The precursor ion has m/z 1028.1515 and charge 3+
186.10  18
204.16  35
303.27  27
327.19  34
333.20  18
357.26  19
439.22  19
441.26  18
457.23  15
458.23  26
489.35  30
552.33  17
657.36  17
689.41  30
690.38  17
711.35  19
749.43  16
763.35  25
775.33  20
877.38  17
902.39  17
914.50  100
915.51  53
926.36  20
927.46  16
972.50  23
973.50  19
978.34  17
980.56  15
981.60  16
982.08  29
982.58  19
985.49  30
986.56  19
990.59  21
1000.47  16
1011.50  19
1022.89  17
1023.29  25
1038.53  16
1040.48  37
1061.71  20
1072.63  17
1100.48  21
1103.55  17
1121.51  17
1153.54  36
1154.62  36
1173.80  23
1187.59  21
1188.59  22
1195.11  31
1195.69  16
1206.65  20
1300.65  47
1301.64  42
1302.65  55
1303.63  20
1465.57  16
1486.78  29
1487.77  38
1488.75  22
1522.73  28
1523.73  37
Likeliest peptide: GQTGLSMAFDLPTQIGYDSDAPQAEGEVGK, fairly confident, 90%
Species: Nitrosopumilus maritimus
Observed mass: 3081.433 Da
Assignments: 186.10 [b2]; 204.16 [y2]; 303.27 [y3]; 327.19 [b4-NH3]; 439.22 [b5-H2O]; 457.23 [b5]; 489.35 [y5]; 657.36 [b7-H2O]; 689.41 [y7]; 690.38 [y7 13C]; 914.50 [y9]; 915.51 [y9 13C]; 972.50 [y19-H2O++]; 981.60 [y19++]; 985.49 [y10]; 986.56 [y10 13C]; 1040.48 [b20-H2O++]; 1100.48 [y11]; 1103.55 [b11-H2O]; 1121.51 [b11]; 1187.59 [y12]; 1188.59 [b23-H2O++]; 1195.69 [y23-H2O++]; 1302.65 [y13]; 1303.63 [y13 13C]; 1465.57 [y14]; 1522.73 [y15]

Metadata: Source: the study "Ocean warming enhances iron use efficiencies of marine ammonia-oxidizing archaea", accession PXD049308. Material from Nitrosopumilus maritimus SCM1 was analysed. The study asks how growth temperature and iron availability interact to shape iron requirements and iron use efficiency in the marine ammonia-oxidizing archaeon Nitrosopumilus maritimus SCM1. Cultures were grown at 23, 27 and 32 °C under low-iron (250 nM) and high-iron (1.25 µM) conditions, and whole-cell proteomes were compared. Recorded for this sample: strain: SCM1; material: whole cells; medium: trace metal clean medium with 1 mM ammonia. enzyme=trypsin. Mass spectrometer used: Orbitrap Fusion. Fragments were measured at unit resolution, so match them within 0.5 m/z.